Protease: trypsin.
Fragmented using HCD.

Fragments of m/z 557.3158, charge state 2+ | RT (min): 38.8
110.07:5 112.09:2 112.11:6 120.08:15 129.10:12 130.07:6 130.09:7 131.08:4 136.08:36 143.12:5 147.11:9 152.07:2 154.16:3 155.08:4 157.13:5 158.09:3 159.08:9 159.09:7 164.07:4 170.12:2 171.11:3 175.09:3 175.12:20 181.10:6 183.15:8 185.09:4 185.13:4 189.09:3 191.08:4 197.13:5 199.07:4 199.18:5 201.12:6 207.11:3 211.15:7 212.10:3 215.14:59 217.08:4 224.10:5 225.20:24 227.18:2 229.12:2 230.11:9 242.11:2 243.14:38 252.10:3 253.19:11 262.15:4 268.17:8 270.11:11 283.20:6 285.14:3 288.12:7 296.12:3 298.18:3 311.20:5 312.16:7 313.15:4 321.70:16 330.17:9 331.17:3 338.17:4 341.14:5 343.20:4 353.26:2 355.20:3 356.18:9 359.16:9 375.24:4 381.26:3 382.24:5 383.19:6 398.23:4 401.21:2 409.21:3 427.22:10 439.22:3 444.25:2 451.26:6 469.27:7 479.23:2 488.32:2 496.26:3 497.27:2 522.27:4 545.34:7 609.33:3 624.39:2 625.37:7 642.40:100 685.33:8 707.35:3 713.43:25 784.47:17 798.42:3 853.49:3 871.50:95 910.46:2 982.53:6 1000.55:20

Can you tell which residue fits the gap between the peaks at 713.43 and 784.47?
The gap is 71.04, which matches alanine (A), residue mass 71.04.

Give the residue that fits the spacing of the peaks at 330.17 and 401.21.
Observed difference: 71.04. Matching residue: alanine (A). Residue mass: 71.04.

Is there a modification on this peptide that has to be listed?
No modification to report.

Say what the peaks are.
y1 175.12, y2 262.15, y4 488.32, y5 545.34, y6 642.40, y6++ 321.70, y7 713.43, y8 784.47, y9 871.50, y10 1000.55, b2 243.14, b3 330.17, b4 401.21, y1-NH3 158.09, y6-H2O 624.39, y6-NH3 625.37, y9-H2O 853.49, y10-H2O 982.53, b3-H2O 312.16, b4-H2O 383.19, a2 215.14, internal SA-CO 131.08, internal GI-CO 143.12, internal PG 155.08, internal SA 159.08, internal GI 171.11, internal ES-CO 189.09, internal ES-H2O 199.07, internal II-CO 199.18, internal IS 201.12, internal SAA-H2O 212.10, internal ES 217.08, internal II 227.18, internal SAA 230.11, internal PGI 268.17, internal ESA-H2O 270.11, internal ESA 288.12, internal ESAA 359.16, imm R-NH3 112.09

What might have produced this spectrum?
IESAAPGIISR
Posterior probability: 99%

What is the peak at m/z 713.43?
The m/z 713.43 peak is y7, meaning the last 7 residues (APGIISR), charge 1+.

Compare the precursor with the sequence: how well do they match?
Calculated m/z 557.3168 implies an error of -1.7 ppm.

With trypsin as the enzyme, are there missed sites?
No missed cleavages.